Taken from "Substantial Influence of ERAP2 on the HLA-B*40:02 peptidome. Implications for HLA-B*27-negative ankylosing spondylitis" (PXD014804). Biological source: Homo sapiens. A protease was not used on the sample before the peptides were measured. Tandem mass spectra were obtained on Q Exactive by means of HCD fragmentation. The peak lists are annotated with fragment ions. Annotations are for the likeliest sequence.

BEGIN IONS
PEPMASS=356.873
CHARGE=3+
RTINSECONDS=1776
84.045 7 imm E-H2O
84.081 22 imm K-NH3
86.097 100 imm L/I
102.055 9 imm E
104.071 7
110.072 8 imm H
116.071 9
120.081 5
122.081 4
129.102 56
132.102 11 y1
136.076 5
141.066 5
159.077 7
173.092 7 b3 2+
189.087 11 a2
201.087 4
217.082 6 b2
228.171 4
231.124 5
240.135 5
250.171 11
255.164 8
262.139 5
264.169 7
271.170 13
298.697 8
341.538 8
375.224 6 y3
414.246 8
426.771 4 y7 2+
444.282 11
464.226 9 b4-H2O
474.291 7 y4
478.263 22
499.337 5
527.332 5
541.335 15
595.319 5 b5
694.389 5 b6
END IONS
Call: SEKHLVKDL
Probability: 0.99
Close rivals: none in contention
Mods: none; Formula: C47H81N13O15; Monoisotopic mass: 1067.5975 Da; Organism: Homo sapiens; Residues whose order the peaks leave open: S1-E2, H4-L5, K7-D8